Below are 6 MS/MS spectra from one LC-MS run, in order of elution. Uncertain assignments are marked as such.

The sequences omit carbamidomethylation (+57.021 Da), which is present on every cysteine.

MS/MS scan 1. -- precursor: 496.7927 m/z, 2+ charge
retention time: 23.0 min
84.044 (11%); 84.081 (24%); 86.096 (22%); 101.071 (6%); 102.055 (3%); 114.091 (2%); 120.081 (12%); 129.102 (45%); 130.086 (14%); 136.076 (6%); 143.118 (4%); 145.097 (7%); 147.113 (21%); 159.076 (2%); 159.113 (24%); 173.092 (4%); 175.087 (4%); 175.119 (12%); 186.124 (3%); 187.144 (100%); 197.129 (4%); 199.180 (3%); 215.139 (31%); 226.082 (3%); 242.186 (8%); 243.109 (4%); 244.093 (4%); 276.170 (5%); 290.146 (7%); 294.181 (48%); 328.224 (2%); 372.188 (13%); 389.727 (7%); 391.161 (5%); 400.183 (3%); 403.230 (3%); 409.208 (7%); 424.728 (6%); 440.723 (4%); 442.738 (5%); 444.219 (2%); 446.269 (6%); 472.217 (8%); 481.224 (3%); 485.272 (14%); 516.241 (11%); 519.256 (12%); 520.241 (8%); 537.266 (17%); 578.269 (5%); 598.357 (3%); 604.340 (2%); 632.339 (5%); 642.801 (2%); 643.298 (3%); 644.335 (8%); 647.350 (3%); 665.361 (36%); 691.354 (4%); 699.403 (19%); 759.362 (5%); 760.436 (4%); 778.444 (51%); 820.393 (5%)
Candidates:
#1 TLIKQDFK - very high
Assignments:
84.044 (11%) (imm. Q-NH3); 84.081 (24%) (imm. K-NH3); 86.096 (22%) (imm. L/I); 101.071 (6%) (imm. Q); 102.055 (3%) (?); 114.091 (2%) (?); 120.081 (12%) (imm. F); 129.102 (45%) (y_1-H2O); 130.086 (14%) (y_1-NH3); 136.076 (6%) (?); 143.118 (4%) (?); 145.097 (7%) (?); 147.113 (21%) (y_1); 159.076 (2%) (?); 159.113 (24%) (?); 173.092 (4%) (?); 175.087 (4%) (?); 175.119 (12%) (?); 186.124 (3%) (?); 187.144 (100%) (a_2); 197.129 (4%) (b_2-H2O); 199.180 (3%) (?); 215.139 (31%) (b_2); 226.082 (3%) (?); 242.186 (8%) (int(IK)); 243.109 (4%) (?); 244.093 (4%) (int(QD)); 276.170 (5%) (y_2-H2O); 290.146 (7%) (?); 294.181 (48%) (y_2); 328.224 (2%) (b_3); 372.188 (13%) (int(KQD)); 389.727 (7%) (y_6(2+)); 391.161 (5%) (int(QDF)); 400.183 (3%) (?); 403.230 (3%) (?); 409.208 (7%) (y_3); 424.728 (6%) (?); 440.723 (4%) (?); 442.738 (5%) (?); 444.219 (2%) (?); 446.269 (6%) (y_7(2+)); 472.217 (8%) (?); 481.224 (3%) (?); 485.272 (14%) (int(IKQD)); 516.241 (11%) (?); 519.256 (12%) (y_4-H2O); 520.241 (8%) (y_4-NH3); 537.266 (17%) (y_4); 578.269 (5%) (?); 598.357 (3%) (?); 604.340 (2%) (?); 632.339 (5%) (?); 642.801 (2%) (?); 643.298 (3%) (?); 644.335 (8%) (?); 647.350 (3%) (y_5-H2O); 665.361 (36%) (y_5); 691.354 (4%) (?); 699.403 (19%) (b_6); 759.362 (5%) (?); 760.436 (4%) (y_6-H2O); 778.444 (51%) (y_6); 820.393 (5%) (?)

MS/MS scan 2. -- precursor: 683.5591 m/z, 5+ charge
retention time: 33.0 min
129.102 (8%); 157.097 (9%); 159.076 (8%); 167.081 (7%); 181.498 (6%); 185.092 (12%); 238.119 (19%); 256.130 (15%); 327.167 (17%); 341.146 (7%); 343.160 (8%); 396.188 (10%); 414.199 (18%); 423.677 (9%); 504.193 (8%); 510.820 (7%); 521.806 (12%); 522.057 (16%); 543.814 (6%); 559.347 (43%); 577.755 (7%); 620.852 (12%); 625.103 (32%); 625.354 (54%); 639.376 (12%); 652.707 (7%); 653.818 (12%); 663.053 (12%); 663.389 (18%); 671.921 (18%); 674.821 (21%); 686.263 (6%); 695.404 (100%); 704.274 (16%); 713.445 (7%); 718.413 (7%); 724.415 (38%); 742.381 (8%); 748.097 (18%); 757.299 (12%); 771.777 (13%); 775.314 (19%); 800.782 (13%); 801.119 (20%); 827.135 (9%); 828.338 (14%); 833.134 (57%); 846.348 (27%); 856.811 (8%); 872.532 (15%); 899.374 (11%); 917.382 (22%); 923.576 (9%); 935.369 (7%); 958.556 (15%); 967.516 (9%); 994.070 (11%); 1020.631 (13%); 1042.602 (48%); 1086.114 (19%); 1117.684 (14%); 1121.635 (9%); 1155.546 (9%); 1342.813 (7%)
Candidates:
#1 ASEDTAEAAAPSAASPAGDTATKPKPPPIGPKRGAK - very high
Assignments:
129.102 (8%) (y_1-H2O); 157.097 (9%) (int(PS-CO)); 159.076 (8%) (b_2); 167.081 (7%) (int(PS-H2O)); 181.498 (6%) (?); 185.092 (12%) (int(PS)); 238.119 (19%) (int(APS-H2O)); 256.130 (15%) (int(APS)); 327.167 (17%) (int(AAPS)); 341.146 (7%) (int(PAGD)); 343.160 (8%) (int(AEAA)); 396.188 (10%) (?); 414.199 (18%) (int(PSAAS)); 423.677 (9%) (?); 504.193 (8%) (b_5); 510.820 (7%) (y_10(2+)); 521.806 (12%) (?); 522.057 (16%) (?); 543.814 (6%) (?); 559.347 (43%) (y_11(2+)); 577.755 (7%) (?); 620.852 (12%) (?); 625.103 (32%) (?); 625.354 (54%) (?); 639.376 (12%) (y_19(3+)); 652.707 (7%) (?); 653.818 (12%) (?); 663.053 (12%) (y_20(3+)); 663.389 (18%) (y_20(3+) iso1); 671.921 (18%) (y_13(2+)); 674.821 (21%) (?); 686.263 (6%) (b_7-H2O); 695.404 (100%) (y_21(3+)); 704.274 (16%) (b_7); 713.445 (7%) (y_7); 718.413 (7%) (?); 724.415 (38%) (y_22(3+)); 742.381 (8%) (?); 748.097 (18%) (y_23(3+)); 757.299 (12%) (b_8-H2O); 771.777 (13%) (y_24(3+)); 775.314 (19%) (b_8); 800.782 (13%) (y_25(3+)); 801.119 (20%) (y_25(3+) iso1); 827.135 (9%) (?); 828.338 (14%) (b_9-H2O); 833.134 (57%) (y_26(3+)); 846.348 (27%) (b_9); 856.811 (8%) (y_27(3+)); 872.532 (15%) (y_17(2+)); 899.374 (11%) (b_10-H2O); 917.382 (22%) (b_10); 923.576 (9%) (y_9); 935.369 (7%) (?); 958.556 (15%) (y_19(2+)); 967.516 (9%) (?); 994.070 (11%) (y_20(2+)); 1020.631 (13%) (y_10); 1042.602 (48%) (y_21(2+)); 1086.114 (19%) (y_22(2+)); 1117.684 (14%) (y_11); 1121.635 (9%) (y_23(2+)); 1155.546 (9%) (?); 1342.813 (7%) (?)

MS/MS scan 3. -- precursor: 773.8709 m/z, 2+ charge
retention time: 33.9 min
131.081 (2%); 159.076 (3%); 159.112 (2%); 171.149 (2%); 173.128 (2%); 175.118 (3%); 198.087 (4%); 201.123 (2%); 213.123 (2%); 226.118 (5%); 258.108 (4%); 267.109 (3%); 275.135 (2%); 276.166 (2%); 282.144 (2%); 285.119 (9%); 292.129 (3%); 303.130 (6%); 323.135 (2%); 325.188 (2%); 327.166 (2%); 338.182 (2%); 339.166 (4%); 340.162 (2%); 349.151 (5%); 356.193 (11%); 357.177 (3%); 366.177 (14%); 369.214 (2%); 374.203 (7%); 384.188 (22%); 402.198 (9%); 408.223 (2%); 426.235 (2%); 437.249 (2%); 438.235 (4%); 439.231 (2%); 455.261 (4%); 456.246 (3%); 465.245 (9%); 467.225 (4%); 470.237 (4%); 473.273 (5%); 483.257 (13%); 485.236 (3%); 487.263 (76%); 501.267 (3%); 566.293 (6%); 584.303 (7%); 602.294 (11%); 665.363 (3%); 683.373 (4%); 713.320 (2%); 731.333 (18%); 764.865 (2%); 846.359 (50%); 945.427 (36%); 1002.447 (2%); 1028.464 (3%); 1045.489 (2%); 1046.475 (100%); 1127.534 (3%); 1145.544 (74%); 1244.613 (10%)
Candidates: none found

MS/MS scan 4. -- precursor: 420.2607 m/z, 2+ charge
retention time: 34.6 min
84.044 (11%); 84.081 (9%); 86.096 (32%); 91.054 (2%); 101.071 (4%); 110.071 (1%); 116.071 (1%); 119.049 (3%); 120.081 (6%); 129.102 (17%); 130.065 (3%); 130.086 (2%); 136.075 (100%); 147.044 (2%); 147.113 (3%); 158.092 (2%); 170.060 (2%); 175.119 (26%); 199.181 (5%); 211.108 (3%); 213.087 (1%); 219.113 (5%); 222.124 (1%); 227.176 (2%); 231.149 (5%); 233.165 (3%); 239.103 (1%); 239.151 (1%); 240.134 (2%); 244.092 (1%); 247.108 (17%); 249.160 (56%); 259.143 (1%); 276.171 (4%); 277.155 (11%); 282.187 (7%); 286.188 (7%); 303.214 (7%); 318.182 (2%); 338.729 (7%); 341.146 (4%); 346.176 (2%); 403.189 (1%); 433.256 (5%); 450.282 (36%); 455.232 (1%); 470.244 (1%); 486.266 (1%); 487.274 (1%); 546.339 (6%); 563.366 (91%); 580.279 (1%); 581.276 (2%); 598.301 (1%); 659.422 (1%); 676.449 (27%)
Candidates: not identified

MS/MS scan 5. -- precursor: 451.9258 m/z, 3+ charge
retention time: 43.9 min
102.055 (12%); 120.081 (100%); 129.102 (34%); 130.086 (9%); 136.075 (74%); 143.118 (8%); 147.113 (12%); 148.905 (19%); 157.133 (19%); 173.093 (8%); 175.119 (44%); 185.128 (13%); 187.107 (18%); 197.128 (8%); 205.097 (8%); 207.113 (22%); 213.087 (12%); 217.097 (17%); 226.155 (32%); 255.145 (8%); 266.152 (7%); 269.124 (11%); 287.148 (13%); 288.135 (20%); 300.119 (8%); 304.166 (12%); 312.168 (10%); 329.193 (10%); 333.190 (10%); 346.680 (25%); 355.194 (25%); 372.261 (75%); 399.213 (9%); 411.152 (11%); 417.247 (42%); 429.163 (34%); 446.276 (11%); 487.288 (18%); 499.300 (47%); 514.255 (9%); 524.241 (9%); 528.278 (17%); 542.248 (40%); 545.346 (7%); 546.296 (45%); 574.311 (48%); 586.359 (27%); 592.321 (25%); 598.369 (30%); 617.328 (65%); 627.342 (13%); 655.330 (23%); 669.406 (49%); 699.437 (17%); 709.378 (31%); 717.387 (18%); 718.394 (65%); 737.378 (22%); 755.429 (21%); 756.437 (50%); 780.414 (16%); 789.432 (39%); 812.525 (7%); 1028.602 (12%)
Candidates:
#1 IPDSEIIVDPKK - very high
Assignments:
102.055 (12%) (imm. E); 120.081 (100%) (?); 129.102 (34%) (y_1-H2O); 130.086 (9%) (y_1-NH3); 136.075 (74%) (?); 143.118 (8%) (?); 147.113 (12%) (y_1); 148.905 (19%) (?); 157.133 (19%) (?); 173.093 (8%) (?); 175.119 (44%) (?); 185.128 (13%) (?); 187.107 (18%) (?); 197.128 (8%) (?); 205.097 (8%) (?); 207.113 (22%) (?); 213.087 (12%) (?); 217.097 (17%) (?); 226.155 (32%) (?); 255.145 (8%) (?); 266.152 (7%) (?); 269.124 (11%) (?); 287.148 (13%) (?); 288.135 (20%) (?); 300.119 (8%) (?); 304.166 (12%) (?); 312.168 (10%) (?); 329.193 (10%) (?); 333.190 (10%) (?); 346.680 (25%) (?); 355.194 (25%) (?); 372.261 (75%) (y_3); 399.213 (9%) (?); 411.152 (11%) (?); 417.247 (42%) (?); 429.163 (34%) (?); 446.276 (11%) (?); 487.288 (18%) (y_4); 499.300 (47%) (?); 514.255 (9%) (a_5); 524.241 (9%) (b_5-H2O); 528.278 (17%) (?); 542.248 (40%) (b_5); 545.346 (7%) (?); 546.296 (45%) (?); 574.311 (48%) (?); 586.359 (27%) (y_5); 592.321 (25%) (?); 598.369 (30%) (?); 617.328 (65%) (?); 627.342 (13%) (?); 655.330 (23%) (b_6); 669.406 (49%) (?); 699.437 (17%) (y_6); 709.378 (31%) (?); 717.387 (18%) (?); 718.394 (65%) (?); 737.378 (22%) (?); 755.429 (21%) (?); 756.437 (50%) (?); 780.414 (16%) (?); 789.432 (39%) (?); 812.525 (7%) (y_7); 1028.602 (12%) (y_9)
Probably co-isolated: FSAVGLGPR (2+, m/z 452.26): y_1 175.119, y_3 329.193, y_5 499.300, y_6 598.369, y_7 669.406, y_8 756.437

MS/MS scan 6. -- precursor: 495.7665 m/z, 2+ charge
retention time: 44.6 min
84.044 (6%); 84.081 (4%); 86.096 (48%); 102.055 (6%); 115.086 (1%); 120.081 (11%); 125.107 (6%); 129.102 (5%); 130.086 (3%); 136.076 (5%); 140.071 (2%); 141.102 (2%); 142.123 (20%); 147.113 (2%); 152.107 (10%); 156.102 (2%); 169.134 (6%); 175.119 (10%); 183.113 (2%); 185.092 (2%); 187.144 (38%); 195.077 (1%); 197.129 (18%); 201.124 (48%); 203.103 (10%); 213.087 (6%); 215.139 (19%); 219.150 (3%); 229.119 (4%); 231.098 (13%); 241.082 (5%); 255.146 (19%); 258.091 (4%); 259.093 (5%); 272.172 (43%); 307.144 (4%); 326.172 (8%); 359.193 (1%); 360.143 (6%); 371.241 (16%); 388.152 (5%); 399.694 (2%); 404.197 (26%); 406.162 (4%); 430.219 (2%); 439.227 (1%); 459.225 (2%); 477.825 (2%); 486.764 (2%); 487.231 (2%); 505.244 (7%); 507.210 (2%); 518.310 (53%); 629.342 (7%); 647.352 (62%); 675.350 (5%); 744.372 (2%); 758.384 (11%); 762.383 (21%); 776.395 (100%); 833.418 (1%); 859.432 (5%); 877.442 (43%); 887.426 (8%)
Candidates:
#1 LTEEFVPR - very high
Assignments:
84.044 (6%) (imm. E-H2O); 84.081 (4%) (?); 86.096 (48%) (imm. L/I); 102.055 (6%) (imm. E); 115.086 (1%) (?); 120.081 (11%) (imm. F); 125.107 (6%) (?); 129.102 (5%) (?); 130.086 (3%) (?); 136.076 (5%) (?); 140.071 (2%) (?); 141.102 (2%) (?); 142.123 (20%) (?); 147.113 (2%) (?); 152.107 (10%) (?); 156.102 (2%) (?); 169.134 (6%) (?); 175.119 (10%) (y_1); 183.113 (2%) (?); 185.092 (2%) (?); 187.144 (38%) (a_2); 195.077 (1%) (?); 197.129 (18%) (b_2-H2O); 201.124 (48%) (?); 203.103 (10%) (int(TE-CO)); 213.087 (6%) (int(TE-H2O)); 215.139 (19%) (b_2); 219.150 (3%) (?); 229.119 (4%) (?); 231.098 (13%) (int(TE)); 241.082 (5%) (int(EE-H2O)); 255.146 (19%) (y_2-NH3); 258.091 (4%) (?); 259.093 (5%) (int(EE)); 272.172 (43%) (y_2); 307.144 (4%) (?); 326.172 (8%) (b_3-H2O); 359.193 (1%) (?); 360.143 (6%) (int(TEE)); 371.241 (16%) (y_3); 388.152 (5%) (int(EEF-H2O)); 399.694 (2%) (?); 404.197 (26%) (?); 406.162 (4%) (int(EEF)); 430.219 (2%) (y_7-H2O(2+)); 439.227 (1%) (y_7(2+)); 459.225 (2%) (?); 477.825 (2%) (?); 486.764 (2%) (parent-H2O(2+)); 487.231 (2%) (?); 505.244 (7%) (?); 507.210 (2%) (int(TEEF)); 518.310 (53%) (y_4); 629.342 (7%) (y_5-H2O); 647.352 (62%) (y_5); 675.350 (5%) (?); 744.372 (2%) (?); 758.384 (11%) (y_6-H2O); 762.383 (21%) (?); 776.395 (100%) (y_6); 833.418 (1%) (?); 859.432 (5%) (y_7-H2O); 877.442 (43%) (y_7); 887.426 (8%) (?)

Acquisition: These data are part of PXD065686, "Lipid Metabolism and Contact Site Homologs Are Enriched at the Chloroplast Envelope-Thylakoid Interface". Source organism: Lathyrus oleraceus. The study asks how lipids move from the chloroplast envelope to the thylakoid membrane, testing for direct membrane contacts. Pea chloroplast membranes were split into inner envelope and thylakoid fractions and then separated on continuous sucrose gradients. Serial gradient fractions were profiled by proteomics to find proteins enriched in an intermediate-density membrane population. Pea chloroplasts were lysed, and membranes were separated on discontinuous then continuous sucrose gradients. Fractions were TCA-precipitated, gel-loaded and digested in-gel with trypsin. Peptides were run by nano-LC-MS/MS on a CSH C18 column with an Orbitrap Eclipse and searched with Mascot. Proteins were cut into peptides with trypsin. Spectra were acquired on Orbitrap Eclipse.